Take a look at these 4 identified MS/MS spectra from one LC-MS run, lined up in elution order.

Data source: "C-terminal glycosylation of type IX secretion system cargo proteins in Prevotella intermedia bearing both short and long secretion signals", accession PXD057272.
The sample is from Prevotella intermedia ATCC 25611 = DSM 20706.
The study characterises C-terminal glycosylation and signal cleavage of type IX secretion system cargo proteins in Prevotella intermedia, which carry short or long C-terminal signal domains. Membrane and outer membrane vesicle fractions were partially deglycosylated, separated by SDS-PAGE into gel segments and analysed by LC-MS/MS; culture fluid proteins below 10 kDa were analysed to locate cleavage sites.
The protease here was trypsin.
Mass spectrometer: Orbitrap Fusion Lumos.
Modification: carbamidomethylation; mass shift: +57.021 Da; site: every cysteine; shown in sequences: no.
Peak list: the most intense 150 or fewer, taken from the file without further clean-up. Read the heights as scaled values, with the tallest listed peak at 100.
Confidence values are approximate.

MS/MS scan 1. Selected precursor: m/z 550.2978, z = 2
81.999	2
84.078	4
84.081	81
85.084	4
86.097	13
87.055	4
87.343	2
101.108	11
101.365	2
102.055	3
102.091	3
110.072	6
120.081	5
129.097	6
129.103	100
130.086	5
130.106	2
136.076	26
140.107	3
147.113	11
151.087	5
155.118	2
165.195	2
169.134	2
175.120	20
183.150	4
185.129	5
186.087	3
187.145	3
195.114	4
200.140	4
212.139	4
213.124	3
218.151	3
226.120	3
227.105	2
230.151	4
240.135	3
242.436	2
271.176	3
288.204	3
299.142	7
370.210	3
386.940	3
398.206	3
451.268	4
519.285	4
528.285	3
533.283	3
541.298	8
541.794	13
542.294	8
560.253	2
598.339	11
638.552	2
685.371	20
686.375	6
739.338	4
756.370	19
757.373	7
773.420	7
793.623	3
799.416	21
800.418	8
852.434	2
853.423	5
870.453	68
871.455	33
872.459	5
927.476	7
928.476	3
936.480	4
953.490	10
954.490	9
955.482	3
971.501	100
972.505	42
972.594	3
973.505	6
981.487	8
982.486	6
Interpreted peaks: 175.12 y1 +R, 288.20 y2 +L, 451.27 y3 +Y, 598.34 y4 +F, 685.37 y5 +S, 799.42 y6 +N, 870.45 y7 +A, 971.50 y8 +T, 230.15 b2 +KT, 271.18 y2-17, 852.43 y7-18, 853.42 y7-17, 953.49 y8-18, 212.14 b2-18, 213.12 b2-17, 398.21 b4-17, 101.11 a1, 541.30 p-18^2, 186.09 internal AN, 84.08 immonium K-17, 86.10 immonium L/I, 87.06 immonium N, 120.08 immonium F, 136.08 immonium Y, 85.08 immonium K-17 13C, 686.38 y5 13C, 800.42 y6 13C, 871.46 y7 13C, 872.46 y7 13C2, 954.49 y8-18 13C, 972.51 y8 13C, 973.51 y8 13C2
Match: KTANSFYLR [high]
Modified residues: none | Molecular formula: C50H78N14O14 | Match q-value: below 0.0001 | Order taken from the database: none

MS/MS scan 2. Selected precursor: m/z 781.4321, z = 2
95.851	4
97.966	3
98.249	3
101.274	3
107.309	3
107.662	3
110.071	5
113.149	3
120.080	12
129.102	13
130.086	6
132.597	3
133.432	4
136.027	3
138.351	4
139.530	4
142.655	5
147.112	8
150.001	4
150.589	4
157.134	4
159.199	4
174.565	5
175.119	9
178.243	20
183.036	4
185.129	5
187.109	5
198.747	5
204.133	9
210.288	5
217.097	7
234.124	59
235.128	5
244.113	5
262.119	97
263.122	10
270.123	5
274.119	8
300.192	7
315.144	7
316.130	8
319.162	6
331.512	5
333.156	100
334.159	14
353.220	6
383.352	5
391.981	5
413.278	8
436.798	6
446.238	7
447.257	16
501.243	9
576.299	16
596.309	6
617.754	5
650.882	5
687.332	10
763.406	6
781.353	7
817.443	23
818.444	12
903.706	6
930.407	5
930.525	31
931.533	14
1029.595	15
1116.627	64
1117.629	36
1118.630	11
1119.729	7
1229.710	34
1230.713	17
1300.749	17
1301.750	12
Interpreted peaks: 147.11 y1 +K, 204.13 y2 +G, 319.16 y3 +D, 447.26 y4 +K, 576.30 y5 +E, 817.44 y7 +LQ, 930.53 y8 +I, 1029.60 y9 +V, 1116.63 y10 +S, 1229.71 y11 +I, 1300.75 y12 +A, 650.88 y12^2, 262.12 b2 +NF, 333.16 b3 +A, 446.24 b4 +I, 129.10 y1-18, 130.09 y1-17, 187.11 y2-17, 687.33 y6-17, 315.14 b3-18, 316.13 b3-17, 234.12 a2, 157.13 internal AI-28, 185.13 internal AI, 300.19 internal ISV, 413.28 internal ISVI, 120.08 immonium F, 235.13 a2 13C, 263.12 b2 13C, 334.16 b3 13C, 818.44 y7 13C, 931.53 y8 13C, 1117.63 y10 13C, 1118.63 y10 13C2, 1230.71 y11 13C, 1301.75 y12 13C
Match: NFAISVILQEKDGK [high]
Modified residues: none | Molecular formula: C70H116N18O22 | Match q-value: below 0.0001 | Order taken from the database: N1-F2, L8-Q9

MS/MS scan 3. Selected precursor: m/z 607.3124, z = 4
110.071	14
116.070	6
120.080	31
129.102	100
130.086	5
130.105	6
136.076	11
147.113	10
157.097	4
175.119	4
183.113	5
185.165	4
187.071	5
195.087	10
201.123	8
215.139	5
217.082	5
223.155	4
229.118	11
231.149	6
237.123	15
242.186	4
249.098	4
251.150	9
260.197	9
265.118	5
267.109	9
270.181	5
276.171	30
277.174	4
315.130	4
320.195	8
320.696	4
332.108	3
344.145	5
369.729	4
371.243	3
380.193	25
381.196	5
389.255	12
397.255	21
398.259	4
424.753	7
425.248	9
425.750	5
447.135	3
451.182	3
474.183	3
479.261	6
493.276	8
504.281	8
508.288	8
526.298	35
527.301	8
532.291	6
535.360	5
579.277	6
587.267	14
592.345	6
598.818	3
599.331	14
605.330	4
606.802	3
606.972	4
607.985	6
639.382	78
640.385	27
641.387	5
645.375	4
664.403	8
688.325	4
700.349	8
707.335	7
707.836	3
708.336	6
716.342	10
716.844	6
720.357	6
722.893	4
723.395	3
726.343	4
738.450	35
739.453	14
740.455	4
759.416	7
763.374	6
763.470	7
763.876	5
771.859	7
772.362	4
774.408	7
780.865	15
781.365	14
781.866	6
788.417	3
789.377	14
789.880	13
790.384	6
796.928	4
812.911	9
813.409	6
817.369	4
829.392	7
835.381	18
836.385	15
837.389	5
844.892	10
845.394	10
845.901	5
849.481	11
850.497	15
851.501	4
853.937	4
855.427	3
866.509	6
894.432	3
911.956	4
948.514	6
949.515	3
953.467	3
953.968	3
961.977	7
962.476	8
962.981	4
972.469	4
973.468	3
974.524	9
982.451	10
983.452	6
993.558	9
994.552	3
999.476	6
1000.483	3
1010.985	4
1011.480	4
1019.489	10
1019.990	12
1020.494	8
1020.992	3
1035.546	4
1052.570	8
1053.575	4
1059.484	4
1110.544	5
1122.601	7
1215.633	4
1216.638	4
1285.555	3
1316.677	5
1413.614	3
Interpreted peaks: 147.11 y1 +K, 260.20 y2 +I, 397.26 y3 +H, 526.30 y4 +E, 639.38 y5 +L, 320.20 y5^2, 738.45 y6 +V, 369.73 y6^2, 866.51 y7 +Q, 1052.57 y9 +GE, 1215.63 y10 +Y, 1316.68 y11 +T, 722.89 y12^2 +K, 853.94 y14^2 +DF, 961.98 y16^2 +TD, 1019.49 y17^2 +D, 276.17 b2 +FK, 389.26 b3 +I, 504.28 b4 +D, 605.33 b5 +T, 720.36 b6 +D, 835.38 b7 +D, 982.45 b8 +F, 1110.54 b9 +K, 716.34 b12^2 +TYG, 780.87 b13^2 +E, 844.89 b14^2 +Q, 894.43 b15^2 +V, 129.10 y1-18, 130.09 y1-17, 242.19 y2-18, 508.29 y4-18, 849.48 y7-17, 424.75 y7-18^2, 425.25 y7-17^2, 1035.55 y9-17, 953.47 y16-17^2, 1010.99 y17-17^2, 371.24 b3-18, 817.37 b7-18, 707.34 b12-18^2, 771.86 b13-18^2, 187.07 internal GE, 201.12 internal ID-28, 217.08 internal DT, 223.16 internal HI-28, 229.12 internal ID, 237.12 internal TY-28, 249.10 internal EH-18, 251.15 internal HI, 265.12 internal TY, 267.11 internal EH, 315.13 internal GEQ, 332.11 internal DTD, 380.19 internal LEH, 447.14 internal DTDD, 451.18 internal TYGE, 479.26 internal VLEH, 493.28 internal LEHI, 110.07 immonium H, 120.08 immonium F, 136.08 immonium Y, 130.11 y1-18 13C, 277.17 b2 13C, 320.70 y5^2 13C, 381.20 internal LEH 13C, 398.26 y3 13C, 425.75 y7-17^2 13C, 527.30 y4 13C, 640.39 y5 13C, 641.39 y5 13C2, 707.84 b12-18^2 13C, 716.84 b12^2 13C, 723.40 y12^2 13C, 739.45 y6 13C, 740.46 y6 13C2, 772.36 b13-18^2 13C, 781.37 b13^2 13C, 781.87 b13^2 13C2, 836.39 b7 13C, 837.39 b7 13C2, 845.39 b14^2 13C, 845.90 b14^2 13C2, 953.97 y16-17^2 13C, 962.48 y16^2 13C, 962.98 y16^2 13C2, 983.45 b8 13C, 1011.48 y17-17^2 13C, 1019.99 y17^2 13C, 1020.49 y17^2 13C2, 1020.99 y17^2 13C3, 1053.58 y9 13C, 1216.64 y10 13C
Match: FKIDTDDFKTYGEQVLEHIK [high]
Modified residues: none | Molecular formula: C111H168N26O35 | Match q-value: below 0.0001 | Order taken from the database: F1-K2

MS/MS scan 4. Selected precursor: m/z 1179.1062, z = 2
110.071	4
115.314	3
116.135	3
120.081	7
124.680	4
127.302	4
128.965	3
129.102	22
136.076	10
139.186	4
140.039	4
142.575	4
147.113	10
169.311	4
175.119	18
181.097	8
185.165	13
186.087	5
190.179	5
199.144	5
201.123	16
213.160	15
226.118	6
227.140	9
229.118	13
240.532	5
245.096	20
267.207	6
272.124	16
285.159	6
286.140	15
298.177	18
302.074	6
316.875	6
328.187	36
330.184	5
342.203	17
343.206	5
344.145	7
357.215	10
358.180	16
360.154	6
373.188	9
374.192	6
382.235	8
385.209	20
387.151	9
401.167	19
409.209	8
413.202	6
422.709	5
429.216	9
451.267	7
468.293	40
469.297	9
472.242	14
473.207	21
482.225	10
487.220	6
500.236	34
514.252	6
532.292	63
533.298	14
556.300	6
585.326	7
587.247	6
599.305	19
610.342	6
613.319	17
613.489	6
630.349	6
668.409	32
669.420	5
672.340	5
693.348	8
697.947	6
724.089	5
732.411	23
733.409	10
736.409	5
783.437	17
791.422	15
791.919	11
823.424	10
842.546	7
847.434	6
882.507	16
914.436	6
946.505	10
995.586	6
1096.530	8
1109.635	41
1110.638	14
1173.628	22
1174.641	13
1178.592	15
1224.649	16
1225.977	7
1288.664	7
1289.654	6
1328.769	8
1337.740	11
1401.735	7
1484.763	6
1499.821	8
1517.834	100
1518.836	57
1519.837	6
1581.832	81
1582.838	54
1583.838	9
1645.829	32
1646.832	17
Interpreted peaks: 175.12 y1 +R, 532.29 y4 +PLM[+15.9949], 732.41 y6 +SI, 847.43 y7 +D, 946.51 y8 +V, 1173.63 y11 +GGI, 1288.66 y12 +D, 1401.74 y13 +L, 1645.83 y15 +PM[+15.9949], 823.42 y15^2, 213.16 b2 +IV, 328.19 b3 +D, 556.30 b5 +ID, 613.32 b6 +G, 468.29 y4-64, 668.41 y6-64, 783.44 y7-64, 882.51 y8-64, 995.59 y9-64, 1109.64 y11-64, 1337.74 y13-64, 1581.83 y15-64, 791.42 b8-18, 185.17 a2, 585.33 a6, 272.12 internal DGV, 286.14 internal IDG, 298.18 internal SIP, 344.15 internal DID, 358.18 internal PM[+15.9949]L, 385.21 internal IDGV, 401.17 internal DIDG, 413.20 internal DSIP, 473.21 internal PM[+15.9949]LD, 587.25 internal PM[+15.9949]LDGG, 469.30 y4-64 13C, 533.30 y4 13C, 733.41 y6 13C, 1110.64 y11-64 13C, 1174.64 y11 13C, 1582.84 y15-64 13C, 1583.84 y15-64 13C2, 1646.83 y15 13C
Match: IVDIDGVPM[+15.9949]LDGGIVDSIPLM[+15.9949]R [high]
Modified residues: oxidation on M9 and oxidation on M21 | Molecular formula: C102H173N25O34S2 | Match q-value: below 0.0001 | Order taken from the database: I1-V2, I4-D5, P8-M9, G12-I14, S17-I18, P19-M21